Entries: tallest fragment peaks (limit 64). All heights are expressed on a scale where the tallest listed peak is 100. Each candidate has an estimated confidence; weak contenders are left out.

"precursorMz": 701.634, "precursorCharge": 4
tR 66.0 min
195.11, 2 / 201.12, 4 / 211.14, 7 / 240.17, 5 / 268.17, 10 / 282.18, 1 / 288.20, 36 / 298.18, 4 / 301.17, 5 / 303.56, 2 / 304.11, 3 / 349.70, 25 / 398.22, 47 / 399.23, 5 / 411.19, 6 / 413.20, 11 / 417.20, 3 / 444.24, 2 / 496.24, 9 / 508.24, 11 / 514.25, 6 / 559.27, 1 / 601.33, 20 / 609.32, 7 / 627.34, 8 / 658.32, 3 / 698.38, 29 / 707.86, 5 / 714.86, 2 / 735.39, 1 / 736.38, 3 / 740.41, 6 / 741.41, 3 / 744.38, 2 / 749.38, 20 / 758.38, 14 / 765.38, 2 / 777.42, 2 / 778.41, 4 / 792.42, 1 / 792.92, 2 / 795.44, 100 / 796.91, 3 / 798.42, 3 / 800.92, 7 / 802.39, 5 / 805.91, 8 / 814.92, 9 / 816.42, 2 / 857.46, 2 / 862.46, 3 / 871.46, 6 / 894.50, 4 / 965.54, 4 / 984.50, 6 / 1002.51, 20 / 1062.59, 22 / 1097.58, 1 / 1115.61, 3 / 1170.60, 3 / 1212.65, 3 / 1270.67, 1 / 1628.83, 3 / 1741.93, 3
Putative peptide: no confident match
Measured neutral mass: 2802.507 Da

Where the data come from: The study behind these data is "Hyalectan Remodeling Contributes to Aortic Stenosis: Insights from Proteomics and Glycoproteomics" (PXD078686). This one is from Homo sapiens. Experimental condition: material: aortic valve leaflet; extract: 4 M guanidine hydrochloride extract (core matrisome), deglycosylated. Cleaved with trypsin. Mass spectrometer Q Exactive HF, fragmentation HCD.